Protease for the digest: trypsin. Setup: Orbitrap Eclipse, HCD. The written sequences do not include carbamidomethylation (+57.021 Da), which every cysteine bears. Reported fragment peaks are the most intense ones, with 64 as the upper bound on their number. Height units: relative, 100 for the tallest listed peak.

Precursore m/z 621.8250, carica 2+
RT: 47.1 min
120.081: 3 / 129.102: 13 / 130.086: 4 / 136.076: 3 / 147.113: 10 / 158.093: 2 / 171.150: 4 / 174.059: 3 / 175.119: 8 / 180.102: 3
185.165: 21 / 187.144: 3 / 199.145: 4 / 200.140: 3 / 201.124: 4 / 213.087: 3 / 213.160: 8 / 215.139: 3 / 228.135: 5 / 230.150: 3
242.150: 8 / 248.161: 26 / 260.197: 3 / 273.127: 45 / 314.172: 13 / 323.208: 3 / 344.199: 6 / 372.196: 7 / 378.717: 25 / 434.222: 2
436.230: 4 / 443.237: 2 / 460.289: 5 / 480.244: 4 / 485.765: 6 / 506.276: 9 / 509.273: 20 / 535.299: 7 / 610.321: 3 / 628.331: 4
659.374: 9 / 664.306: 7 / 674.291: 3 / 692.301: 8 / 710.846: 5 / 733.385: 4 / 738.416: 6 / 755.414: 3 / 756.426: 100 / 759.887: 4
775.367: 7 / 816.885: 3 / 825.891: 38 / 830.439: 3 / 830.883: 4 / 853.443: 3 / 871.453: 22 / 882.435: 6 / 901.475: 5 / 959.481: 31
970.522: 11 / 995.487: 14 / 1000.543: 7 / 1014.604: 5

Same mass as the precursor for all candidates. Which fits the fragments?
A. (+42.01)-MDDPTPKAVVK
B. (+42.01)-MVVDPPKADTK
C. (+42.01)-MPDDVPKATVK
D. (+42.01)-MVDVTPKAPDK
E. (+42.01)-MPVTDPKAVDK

Option B. The number of matched b and y ions is 3 for A, 15 for B, 3 for C, 8 for D and 4 for E.

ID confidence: 99%
Fragment ions: 147.113 (y1), 248.161 (y2), 434.222 (y4), 659.374 (y6), 756.426 (y7), 378.717 (y7++), 871.453 (y8), 436.230 (y8++), 970.522 (y9), 485.765 (y9++), 535.299 (y10++), 174.059 (b1), 273.127 (b2), 372.196 (b3), 995.487 (b9), 129.102 (y1-H2O), 130.086 (y1-NH3), 230.150 (y2-H2O), 738.416 (y7-H2O), 853.443 (y8-H2O), 344.199 (a3), 171.150 (VV-CO internal), 199.145 (VV internal), 200.140 (KA internal), 213.087 (DP internal), 314.172 (VVD internal), 323.208 (PPK internal), 509.273 (PPKAD internal), 610.321 (PPKADT internal)